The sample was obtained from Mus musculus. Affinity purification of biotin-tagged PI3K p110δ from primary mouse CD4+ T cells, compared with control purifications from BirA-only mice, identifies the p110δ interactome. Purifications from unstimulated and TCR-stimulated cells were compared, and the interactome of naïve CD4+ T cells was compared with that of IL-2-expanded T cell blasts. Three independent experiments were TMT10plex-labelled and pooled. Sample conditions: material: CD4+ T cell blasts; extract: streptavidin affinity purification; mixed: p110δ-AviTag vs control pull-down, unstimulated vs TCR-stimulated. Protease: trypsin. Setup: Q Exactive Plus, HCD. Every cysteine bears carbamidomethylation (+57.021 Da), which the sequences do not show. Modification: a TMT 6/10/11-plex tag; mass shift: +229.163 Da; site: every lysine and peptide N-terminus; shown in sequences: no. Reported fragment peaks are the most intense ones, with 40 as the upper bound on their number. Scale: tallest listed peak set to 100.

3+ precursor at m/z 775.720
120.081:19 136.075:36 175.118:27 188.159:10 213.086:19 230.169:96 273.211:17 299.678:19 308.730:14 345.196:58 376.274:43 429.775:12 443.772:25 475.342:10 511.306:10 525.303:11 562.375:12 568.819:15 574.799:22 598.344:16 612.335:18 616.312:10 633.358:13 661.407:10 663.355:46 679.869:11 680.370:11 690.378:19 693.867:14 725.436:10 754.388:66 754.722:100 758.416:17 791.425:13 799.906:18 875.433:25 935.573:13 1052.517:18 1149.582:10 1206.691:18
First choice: M(+15.99)KSEYSSYPDINFNR 60%
Fragment ions: parent-CH4SO^3 M+1 at 754.722, whole tag at 230.169, parent-CH4SO^3 at 754.388, y5 at 663.355, immonium Y at 136.075, y1 at 175.118, y7 at 875.433, immonium F at 120.081